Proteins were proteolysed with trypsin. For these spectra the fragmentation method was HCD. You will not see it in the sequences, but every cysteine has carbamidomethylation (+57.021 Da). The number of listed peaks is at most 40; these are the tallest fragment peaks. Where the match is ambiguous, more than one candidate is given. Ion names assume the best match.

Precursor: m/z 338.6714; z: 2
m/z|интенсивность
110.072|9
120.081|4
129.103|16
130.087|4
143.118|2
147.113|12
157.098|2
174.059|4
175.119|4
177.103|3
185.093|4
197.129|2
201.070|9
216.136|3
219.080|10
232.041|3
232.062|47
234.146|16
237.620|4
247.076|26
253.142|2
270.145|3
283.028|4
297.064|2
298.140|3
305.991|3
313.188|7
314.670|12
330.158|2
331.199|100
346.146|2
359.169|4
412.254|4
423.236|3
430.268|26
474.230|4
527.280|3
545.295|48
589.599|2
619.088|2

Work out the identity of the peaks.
{"331.199": "y3+", "545.295": "y5+", "430.268": "y4+", "247.076": "b2+", "129.103": "y1-H2O+", "234.146": "y2+", "147.113": "y1+", "219.080": "a2+", "313.188": "y3-H2O+", "185.093": "int(PS)", "130.087": "y1-NH3+", "412.254": "y4-H2O+", "527.280": "y5-H2O+", "216.136": "y2-H2O+", "157.098": "int(PS-CO)", "346.146": "b3+", "197.129": "int(VP)", "330.158": "precursor-NH3++"}

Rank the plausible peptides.
- MDVPSK (prob. 99%)